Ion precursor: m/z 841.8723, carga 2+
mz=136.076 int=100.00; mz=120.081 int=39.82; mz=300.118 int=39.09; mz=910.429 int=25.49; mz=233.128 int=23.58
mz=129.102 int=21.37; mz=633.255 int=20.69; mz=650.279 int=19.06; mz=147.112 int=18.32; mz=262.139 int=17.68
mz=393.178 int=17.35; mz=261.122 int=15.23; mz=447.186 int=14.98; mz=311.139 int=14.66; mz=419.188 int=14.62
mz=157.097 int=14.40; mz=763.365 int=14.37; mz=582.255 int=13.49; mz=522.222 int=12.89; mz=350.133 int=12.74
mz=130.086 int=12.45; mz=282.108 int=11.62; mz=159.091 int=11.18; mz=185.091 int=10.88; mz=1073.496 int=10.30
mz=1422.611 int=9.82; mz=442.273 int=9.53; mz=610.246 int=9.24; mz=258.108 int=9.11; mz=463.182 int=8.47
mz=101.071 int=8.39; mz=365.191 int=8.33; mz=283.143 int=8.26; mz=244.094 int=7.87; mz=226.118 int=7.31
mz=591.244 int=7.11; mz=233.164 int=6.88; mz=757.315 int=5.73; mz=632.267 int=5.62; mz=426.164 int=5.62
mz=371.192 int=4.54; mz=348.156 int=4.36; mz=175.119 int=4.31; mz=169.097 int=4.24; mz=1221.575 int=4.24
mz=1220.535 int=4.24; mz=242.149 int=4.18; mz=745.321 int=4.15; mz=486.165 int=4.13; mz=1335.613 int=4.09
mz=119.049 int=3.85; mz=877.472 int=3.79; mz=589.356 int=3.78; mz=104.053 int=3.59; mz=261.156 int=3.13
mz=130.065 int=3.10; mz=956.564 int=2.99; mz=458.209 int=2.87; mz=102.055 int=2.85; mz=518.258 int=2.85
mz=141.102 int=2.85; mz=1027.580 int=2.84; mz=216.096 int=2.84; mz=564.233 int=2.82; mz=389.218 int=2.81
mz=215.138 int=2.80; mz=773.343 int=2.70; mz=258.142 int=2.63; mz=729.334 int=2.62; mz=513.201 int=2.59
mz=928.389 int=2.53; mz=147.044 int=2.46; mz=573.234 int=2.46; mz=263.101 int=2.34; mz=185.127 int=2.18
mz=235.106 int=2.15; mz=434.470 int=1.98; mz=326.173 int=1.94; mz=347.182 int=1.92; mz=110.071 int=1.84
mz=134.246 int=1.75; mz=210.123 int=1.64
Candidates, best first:
1. YPSDFYFIQEMDK, very strong
Formula: C79H107N15O24S | Theoretical neutral mass: 1681.7334 Da | Precursor error: -2.0 ppm | Share of listed intensity explained: 79% | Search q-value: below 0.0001 | Source protein: Endonuclease/exonuclease/phosphatase domain-containing protein (HMPREF9195_01522, A0AA87NLS0) | Protein positions: 114-126
Fragment assignments:
  101.071 Q immonium
  102.055 E immonium
  104.053 M immonium
  120.081 F immonium
  129.102 y1-H2O
  130.086 y1-NH3
  136.076 Y immonium
  147.112 y1
  157.097 internal PS-CO
  185.091 internal PS
  233.128 a2
  235.106 internal DF-CO
  242.149 internal IQ
  258.108 internal QE
  261.122 b2
  262.139 y2
  263.101 internal DF
  282.108 internal PSD-H2O
  283.143 internal FY-CO
  300.118 internal PSD
  311.139 internal FY
  348.156 b3
  350.133 internal SDF
  371.192 internal IQE
  389.218 internal FIQ
  393.178 y3
  426.164 internal DFY
  447.186 internal PSDF
  458.209 internal FYF
  463.182 b4
  518.258 internal FIQE
  522.222 y4
  573.234 internal DFYF
  582.255 a5
  610.246 b5
  632.267 y5-H2O
  633.255 y5-NH3
  650.279 y5
  757.315 internal PSDFYF
  763.365 y6
  910.429 y7
  1073.496 y8
  1422.611 y11

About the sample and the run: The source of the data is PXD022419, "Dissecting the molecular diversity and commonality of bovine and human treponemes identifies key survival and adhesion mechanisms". Conditions of this sample: material: cell pellet. Digestion enzyme: trypsin. MS used: Q Exactive.